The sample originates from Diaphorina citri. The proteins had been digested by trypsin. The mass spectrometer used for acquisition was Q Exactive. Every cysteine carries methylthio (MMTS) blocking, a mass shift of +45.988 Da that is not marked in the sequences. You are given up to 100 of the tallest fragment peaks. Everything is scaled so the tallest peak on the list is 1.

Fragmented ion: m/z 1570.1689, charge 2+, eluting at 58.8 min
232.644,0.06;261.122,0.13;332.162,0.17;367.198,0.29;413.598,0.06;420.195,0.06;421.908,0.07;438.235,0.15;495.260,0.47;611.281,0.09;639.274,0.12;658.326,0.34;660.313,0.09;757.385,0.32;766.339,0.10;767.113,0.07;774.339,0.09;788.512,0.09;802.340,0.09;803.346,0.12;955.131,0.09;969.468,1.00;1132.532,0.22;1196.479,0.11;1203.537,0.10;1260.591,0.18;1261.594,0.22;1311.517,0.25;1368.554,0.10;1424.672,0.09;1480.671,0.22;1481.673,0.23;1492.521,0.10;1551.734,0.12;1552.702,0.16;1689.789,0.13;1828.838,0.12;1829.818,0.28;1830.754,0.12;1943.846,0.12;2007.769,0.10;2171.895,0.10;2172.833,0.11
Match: YPAYSGYSSGYN[+0.9840]GGYAGYGAYPDVYGAYGK
Certainty: very high, 98%
Other contenders: -
Chemical formula: C147H187N31O47; Calculated monoisotopic mass: 3138.3196 Da; Mass error: +1.2 ppm; Matched intensity: 71%; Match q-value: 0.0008; Protein's organism: Diaphorina citri; Residues the ladder does not order: Y1-P2, Y4-G6, S8-Y11, G14-Y15, G17-Y18, G19-A20, P22-D23, Y28-K30
Peaks accounted for: y9 = 969.468 | y5 = 495.260 | y6 = 658.326 | y7 = 757.385 | y3 = 367.198 | b12 = 1311.517 | y14 iso1 = 1481.673 | y14 = 1480.671 | y12 iso1 = 1261.594 | y10 = 1132.532 | y12 = 1260.591 | b3 = 332.162 | y4 = 438.235 | b2 = 261.122 | y18 = 1828.838 | y15 = 1551.734 | b6 = 639.274 | y19 = 1943.846 | b11 = 1196.479 | b13 = 1368.554 | b20 = 2007.769 | b7 = 802.340 | a6 = 611.281